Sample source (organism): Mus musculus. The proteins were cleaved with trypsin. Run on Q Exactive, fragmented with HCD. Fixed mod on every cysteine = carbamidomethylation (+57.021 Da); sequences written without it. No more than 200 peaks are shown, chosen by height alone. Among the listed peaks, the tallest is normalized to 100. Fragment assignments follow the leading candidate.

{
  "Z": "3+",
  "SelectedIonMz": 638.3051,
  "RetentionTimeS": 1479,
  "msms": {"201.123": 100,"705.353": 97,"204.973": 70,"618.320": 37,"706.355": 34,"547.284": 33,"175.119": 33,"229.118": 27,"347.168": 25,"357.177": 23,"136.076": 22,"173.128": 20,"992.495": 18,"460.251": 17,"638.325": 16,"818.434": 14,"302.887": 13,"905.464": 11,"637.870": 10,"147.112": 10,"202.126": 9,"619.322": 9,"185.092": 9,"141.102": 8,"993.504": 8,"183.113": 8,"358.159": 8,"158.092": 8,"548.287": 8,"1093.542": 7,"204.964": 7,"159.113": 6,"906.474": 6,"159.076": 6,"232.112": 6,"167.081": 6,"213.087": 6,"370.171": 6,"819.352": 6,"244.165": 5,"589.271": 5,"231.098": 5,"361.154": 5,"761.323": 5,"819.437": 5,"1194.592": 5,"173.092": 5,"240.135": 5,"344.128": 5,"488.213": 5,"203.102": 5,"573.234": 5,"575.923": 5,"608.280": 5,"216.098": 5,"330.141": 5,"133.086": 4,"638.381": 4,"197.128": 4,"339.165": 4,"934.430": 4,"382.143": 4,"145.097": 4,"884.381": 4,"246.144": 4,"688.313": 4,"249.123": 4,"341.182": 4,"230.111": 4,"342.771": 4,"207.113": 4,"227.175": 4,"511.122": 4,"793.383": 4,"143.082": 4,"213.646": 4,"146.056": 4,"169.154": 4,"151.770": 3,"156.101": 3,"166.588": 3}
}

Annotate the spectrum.
158.092: y1-NH3, 159.076: SA internal, 175.119: y1, 201.123: a2, 202.126: a2 M+1, 216.098: QS internal, 229.118: b2, 330.141: y3-NH3, 339.165: b3-H2O, 347.168: y3, 357.177: b3, 460.251: y4, 547.284: y5, 548.287: y5 M+1, 618.320: y6, 619.322: y6 M+1, 705.353: y7, 706.355: y7 M+1, 818.434: y8, 819.437: y8 M+1, 905.464: y9, 906.474: y9 M+1, 992.495: y10, 993.504: y10 M+1, 1093.542: y11

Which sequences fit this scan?
DIQM(+15.99)TQSTSSLSASLGDR, high, 99%

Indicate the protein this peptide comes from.
Ig kappa chain V-V region HP 123E6 (P01646), residues 1 to 18; the same sequence is also encoded elsewhere (other genes: 1).

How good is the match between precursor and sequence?
The error is +4.7 ppm relative to the theoretical m/z of 638.3021.

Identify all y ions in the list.
y1, y3, y4, y5, y6, y7, y8, y9, y10 and y11.

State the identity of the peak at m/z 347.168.
The ion y3 gives the peak at m/z 347.168; it corresponds to the last 3 residues (GDR), charge 1+.